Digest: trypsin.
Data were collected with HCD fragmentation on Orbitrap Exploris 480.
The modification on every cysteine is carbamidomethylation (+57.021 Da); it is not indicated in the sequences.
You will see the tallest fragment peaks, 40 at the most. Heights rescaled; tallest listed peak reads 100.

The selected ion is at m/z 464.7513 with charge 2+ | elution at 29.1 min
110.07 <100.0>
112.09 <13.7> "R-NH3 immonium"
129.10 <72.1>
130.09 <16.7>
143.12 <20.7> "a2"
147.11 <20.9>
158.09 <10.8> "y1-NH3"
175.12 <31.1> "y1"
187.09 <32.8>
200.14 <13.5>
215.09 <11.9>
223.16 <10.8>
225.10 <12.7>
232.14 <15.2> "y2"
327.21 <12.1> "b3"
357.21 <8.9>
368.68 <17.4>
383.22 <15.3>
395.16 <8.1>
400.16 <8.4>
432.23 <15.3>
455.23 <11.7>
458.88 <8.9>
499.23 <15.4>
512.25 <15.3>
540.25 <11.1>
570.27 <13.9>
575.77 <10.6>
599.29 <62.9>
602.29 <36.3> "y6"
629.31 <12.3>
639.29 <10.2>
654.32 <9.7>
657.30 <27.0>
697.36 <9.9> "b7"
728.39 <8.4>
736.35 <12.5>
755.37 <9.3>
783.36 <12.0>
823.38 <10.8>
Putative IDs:
1. GIRPGSEGR | uncertain, 60%
2. other | uncertain, 40%
Precursor neutral mass: 927.488 Da